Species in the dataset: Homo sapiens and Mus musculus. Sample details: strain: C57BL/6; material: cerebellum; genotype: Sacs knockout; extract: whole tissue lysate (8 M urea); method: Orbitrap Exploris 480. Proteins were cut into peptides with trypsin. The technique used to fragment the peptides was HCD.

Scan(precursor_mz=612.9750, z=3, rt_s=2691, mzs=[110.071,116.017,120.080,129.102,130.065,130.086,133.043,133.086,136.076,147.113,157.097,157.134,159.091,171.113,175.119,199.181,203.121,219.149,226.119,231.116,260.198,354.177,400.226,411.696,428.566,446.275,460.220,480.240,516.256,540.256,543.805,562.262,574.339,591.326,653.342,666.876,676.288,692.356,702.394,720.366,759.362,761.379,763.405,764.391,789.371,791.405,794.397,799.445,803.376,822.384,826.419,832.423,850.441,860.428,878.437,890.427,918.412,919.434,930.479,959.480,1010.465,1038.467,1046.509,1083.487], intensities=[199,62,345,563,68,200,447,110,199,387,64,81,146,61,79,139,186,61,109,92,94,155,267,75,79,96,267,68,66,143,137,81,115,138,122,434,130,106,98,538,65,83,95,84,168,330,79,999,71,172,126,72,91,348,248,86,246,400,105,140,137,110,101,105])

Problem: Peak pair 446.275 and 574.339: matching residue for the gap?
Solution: With a residue mass of 128.059, glutamine (Q) matches the gap of 128.064.

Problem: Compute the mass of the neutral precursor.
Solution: 1835.903 Da; that is (m/z − 1.00728) times 3.

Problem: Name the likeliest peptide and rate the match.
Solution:
#1 LRSSFEASC(cam)PQQWIK	confident

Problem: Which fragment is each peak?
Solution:
120.080,Imm-F
129.102,y1-H2O
130.086,y1-NH3
133.043,Imm-C(cam)
147.113,y1
159.091,Imm-W
226.119,int PQ
260.198,y2
354.177,int PQQ
400.226,y6²⁺
446.275,y3
480.240,y7²⁺
540.256,int PQQW
574.339,y4
591.326,b5
653.342,int PQQWI
702.394,y5
720.366,b6
763.405,a7
791.405,b7
799.445,y6
850.441,a8
860.428,b8-H2O
878.437,b8
959.480,y7
1038.467,b9
1046.509,y8

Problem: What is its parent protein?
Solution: Cytochrome c oxidase assembly factor 6 homolog (Coa6, Q8BGD8, Mus musculus), residues 36 to 50.